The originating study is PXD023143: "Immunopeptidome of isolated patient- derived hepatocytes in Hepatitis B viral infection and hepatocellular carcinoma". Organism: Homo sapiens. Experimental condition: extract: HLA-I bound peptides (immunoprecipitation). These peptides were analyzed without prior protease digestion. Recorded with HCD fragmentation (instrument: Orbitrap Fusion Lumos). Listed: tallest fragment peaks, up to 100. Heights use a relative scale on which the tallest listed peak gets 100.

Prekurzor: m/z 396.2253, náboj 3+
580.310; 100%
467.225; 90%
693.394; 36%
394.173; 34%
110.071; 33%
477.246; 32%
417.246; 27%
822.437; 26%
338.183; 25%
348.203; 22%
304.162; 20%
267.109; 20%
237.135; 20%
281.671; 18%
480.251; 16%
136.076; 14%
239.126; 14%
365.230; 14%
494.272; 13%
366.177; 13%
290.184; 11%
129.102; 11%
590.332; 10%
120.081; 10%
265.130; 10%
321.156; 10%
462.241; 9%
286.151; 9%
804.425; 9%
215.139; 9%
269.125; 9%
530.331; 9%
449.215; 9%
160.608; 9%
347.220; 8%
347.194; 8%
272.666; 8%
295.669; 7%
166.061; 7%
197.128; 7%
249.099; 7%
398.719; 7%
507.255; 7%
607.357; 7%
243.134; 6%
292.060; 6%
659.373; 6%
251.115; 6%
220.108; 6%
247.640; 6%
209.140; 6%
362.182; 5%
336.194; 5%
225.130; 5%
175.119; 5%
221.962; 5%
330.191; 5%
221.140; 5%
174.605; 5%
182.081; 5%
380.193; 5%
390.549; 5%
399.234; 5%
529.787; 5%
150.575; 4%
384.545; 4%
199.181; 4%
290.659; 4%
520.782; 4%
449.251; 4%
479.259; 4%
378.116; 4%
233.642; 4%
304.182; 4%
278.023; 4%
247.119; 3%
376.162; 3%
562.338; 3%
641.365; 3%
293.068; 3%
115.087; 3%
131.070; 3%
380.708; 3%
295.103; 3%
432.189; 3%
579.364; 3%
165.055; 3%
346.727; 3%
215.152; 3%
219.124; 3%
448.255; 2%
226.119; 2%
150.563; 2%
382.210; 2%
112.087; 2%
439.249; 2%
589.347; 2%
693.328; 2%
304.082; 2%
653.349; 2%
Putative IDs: {"KVHELIERY": 0.99}
Precursor error: +2.9 ppm | Share of listed intensity explained: 64% | Backbone bonds with an ion: 8 of 8 | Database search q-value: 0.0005
Labelled peaks:
mz,ion
580.31,y4
467.23,y3
693.39,y5
110.07,immonium H
477.25,b4-NH3
822.44,y6
338.18,y2
348.20,b3-NH3
267.11,int(HE)
237.14,int(VH)
480.25,y7^2
136.08,immonium Y
239.13,b4-NH3^2
365.23,b3
494.27,b4
366.18,int(VHE)
590.33,b5-NH3
321.16,y2-NH3
286.15,int(ER)
804.43,y6-H2O
215.14,int(EL-CO)
449.22,y3-H2O
347.22,b3-H2O
295.67,b5-NH3^2
249.10,int(HE-H2O)
607.36,b5
243.13,int(EL)
247.64,b4^2
209.14,int(VH-CO)
362.18,int(HEL-H2O)
174.61,b3-NH3^2
182.08,y1
380.19,int(HEL)
390.55,prec-NH3^3
399.23,int(IER)
529.79,y8^2
290.66,y4^2
520.78,y8-H2O^2
479.26,int(VHEL)
304.18,b5^2
579.36,a5
112.09,immonium R-NH3
589.35,b5-H2O